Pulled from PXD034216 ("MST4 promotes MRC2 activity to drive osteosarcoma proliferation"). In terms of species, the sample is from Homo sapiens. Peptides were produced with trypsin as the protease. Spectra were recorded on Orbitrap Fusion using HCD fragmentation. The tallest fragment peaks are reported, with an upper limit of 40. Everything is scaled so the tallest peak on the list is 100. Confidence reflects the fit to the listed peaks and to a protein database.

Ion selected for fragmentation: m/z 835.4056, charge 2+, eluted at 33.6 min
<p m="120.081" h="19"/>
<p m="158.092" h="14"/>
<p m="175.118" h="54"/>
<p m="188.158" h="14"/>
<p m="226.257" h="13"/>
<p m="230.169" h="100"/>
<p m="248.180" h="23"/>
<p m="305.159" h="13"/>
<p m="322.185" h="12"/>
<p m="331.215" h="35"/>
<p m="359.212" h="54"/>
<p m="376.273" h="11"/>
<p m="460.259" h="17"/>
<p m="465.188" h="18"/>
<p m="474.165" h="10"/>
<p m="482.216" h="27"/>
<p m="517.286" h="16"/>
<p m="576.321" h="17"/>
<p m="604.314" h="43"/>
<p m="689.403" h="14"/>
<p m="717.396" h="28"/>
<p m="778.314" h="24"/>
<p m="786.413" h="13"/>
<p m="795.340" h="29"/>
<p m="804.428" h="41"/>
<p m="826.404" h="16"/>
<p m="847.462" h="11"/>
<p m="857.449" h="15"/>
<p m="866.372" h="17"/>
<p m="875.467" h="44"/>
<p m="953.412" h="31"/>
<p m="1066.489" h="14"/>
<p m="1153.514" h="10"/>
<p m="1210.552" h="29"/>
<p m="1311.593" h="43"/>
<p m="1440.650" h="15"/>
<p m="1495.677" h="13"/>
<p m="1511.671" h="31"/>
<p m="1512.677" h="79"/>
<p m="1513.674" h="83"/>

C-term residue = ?
Arginine [R].

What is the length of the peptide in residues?
The peptide is 13 residues long.

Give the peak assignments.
{"y1 +R": 175.118, "y2 +F": 322.185, "y3 +C(+57.02)": 482.216, "y6 +PSE": 795.340, "y7 +A": 866.372, "y8 +S": 953.412, "y9 +I": 1066.489, "y10 +S": 1153.514, "y11 +G": 1210.552, "y12 +T": 1311.593, "b1 +(+229.16)-E": 359.212, "b2 +T": 460.259, "b3 +G": 517.286, "b4 +S": 604.314, "b5 +I": 717.396, "b6 +S": 804.428, "b7 +A": 875.467, "b12": 1495.677, "y1-17": 158.092, "y2-17": 305.159, "y3-17": 465.188, "y6-17": 778.314, "b6-18": 786.413, "b7-18": 857.449, "a1": 331.215, "a4": 576.321, "a5": 689.403, "p-18(2+)": 826.404, "int. PSEC(+57.02)": 474.165, "immonium F": 120.081, "tag ion": 230.169}

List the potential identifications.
{"(+229.16)-ETGSISAPSEC(+57.02)FR": "99%"}

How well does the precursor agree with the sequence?
Calculated m/z: 835.4063; error: -0.8 ppm.

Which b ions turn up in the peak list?
b1, b2, b3, b4, b5, b6, b7 and b12.

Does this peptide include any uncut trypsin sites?
The peptide contains none.

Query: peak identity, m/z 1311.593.
What appears at m/z 1311.593 is y12, namely the last 12 residues (TGSISAPSECFR), charge 1+.